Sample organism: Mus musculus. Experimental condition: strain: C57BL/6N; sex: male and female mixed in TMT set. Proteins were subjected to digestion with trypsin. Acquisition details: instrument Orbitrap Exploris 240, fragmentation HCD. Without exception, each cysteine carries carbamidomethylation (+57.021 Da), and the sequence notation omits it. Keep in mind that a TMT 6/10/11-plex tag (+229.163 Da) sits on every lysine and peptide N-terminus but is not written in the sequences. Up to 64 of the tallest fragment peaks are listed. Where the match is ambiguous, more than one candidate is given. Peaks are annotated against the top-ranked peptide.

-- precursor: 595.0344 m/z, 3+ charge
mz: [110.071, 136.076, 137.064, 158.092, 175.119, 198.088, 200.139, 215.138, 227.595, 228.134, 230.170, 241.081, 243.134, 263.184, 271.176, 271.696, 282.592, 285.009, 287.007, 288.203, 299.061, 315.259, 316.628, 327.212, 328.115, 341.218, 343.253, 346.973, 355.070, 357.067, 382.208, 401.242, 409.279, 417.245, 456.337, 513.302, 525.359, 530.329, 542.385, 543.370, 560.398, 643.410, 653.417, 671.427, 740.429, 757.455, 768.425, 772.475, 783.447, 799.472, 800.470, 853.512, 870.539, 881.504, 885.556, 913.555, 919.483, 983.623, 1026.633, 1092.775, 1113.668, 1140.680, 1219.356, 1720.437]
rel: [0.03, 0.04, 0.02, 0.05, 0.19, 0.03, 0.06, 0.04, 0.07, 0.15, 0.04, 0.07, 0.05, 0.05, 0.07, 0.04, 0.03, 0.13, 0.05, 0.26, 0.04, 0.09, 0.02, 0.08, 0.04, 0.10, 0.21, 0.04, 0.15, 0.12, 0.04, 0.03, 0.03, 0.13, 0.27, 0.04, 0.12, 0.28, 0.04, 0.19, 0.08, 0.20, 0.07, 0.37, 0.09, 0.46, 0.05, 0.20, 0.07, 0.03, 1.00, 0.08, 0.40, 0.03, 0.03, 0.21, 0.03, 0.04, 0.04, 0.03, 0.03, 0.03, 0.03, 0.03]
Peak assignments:
ion	m/z
y1 +R	175.119
y2 +L	288.203
y3 +E	417.245
y4 +I	530.329
y5 +L	643.410
y6 +N	757.455
y7 +L	870.539
y8 +I	983.623
b1 +I	343.253
b2 +I	456.337
b3 +S	543.370
b4 +Q	671.427
b5 +E	800.470
b6 +I	913.555
b7 +L	1026.633
b8 +N	1140.680
y1-17	158.092
y2-17	271.176
y4-17	513.302
y6-17	740.429
y7-17	853.512
b3-18	525.359
b4-18	653.417
b5-17	783.447
a1	315.259
a5	772.475
a6	885.556
LN-28 internal	200.139
EI-28 internal	215.138
LN internal	228.134
EI internal	243.134
ILN internal	341.218
tag ion	230.170
Top candidate: IISQEILNLIELR, 0.99
Calculated mass: 1782.0818 Da
Error: -0.2 ppm
Intensity explained: 79%
Bond coverage: 12 of 12
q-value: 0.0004
Order not fixed by the main ion series: none